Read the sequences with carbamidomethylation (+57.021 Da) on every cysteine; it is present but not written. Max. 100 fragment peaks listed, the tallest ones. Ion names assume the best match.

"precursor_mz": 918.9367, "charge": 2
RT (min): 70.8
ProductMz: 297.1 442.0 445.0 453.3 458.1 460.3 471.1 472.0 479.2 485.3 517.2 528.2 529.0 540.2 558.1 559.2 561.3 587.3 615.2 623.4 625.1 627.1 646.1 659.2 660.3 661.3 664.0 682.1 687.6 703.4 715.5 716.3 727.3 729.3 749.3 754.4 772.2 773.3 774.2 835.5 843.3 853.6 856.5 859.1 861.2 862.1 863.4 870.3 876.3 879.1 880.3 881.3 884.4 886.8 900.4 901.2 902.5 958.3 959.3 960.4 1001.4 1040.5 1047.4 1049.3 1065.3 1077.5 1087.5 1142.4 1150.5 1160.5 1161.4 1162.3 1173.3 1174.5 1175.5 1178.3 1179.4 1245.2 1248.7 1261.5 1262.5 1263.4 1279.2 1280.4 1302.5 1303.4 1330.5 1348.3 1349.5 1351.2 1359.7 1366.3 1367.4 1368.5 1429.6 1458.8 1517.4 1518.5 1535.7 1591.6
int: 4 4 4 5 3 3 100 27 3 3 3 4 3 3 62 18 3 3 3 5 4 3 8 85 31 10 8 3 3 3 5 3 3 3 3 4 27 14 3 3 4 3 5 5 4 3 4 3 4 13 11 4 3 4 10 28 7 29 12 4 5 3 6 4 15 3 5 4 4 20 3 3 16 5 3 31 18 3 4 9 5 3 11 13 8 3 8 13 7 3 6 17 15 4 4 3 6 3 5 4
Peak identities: 471.1 = y4, 558.1 = y5 +S, 659.2 = y6 +T, 772.2 = y7 +I, 958.3 = y8 +W, 1173.3 = y10 +SQ, 1302.5 = y11 +E, 664.0 = b7, 879.1 = b9 +SQ, 1065.3 = b10 +W, 1178.3 = b11 +I, 1279.2 = b12 +T, 1366.3 = b13 +S, 1591.6 = b15 +PQ, 1429.6 = y13-NH3, 646.1 = b7-H2O, 861.2 = b9-H2O, 1261.5 = b12-H2O, 1348.3 = b13-H2O, 472.0 = y4 isotope, 559.2 = y5 isotope, 660.3 = y6 isotope, 773.3 = y7 isotope, 959.3 = y8 isotope, 1179.4 = b11 isotope, 1303.4 = y11 isotope, 1367.4 = b13 isotope
First choice: TAM(ox)ASGESQWITSPQAR
Probability correct: 99%
Modifications: oxidation on M3
Mass error: +6.3 ppm
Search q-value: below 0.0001
Protein: Riboflavin biosynthesis protein RibD (ribD, P25539)
Neutral mass: 1835.859 Da

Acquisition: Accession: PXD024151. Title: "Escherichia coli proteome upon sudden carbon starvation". The biological source of the sample is Escherichia coli. Conditions of this sample: material: cells. The digesting enzyme was trypsin. The instrument was LTQ Orbitrap Elite, and the fragmentation method was CID. Low-resolution MS/MS; allow 0.5 m/z on fragment masses.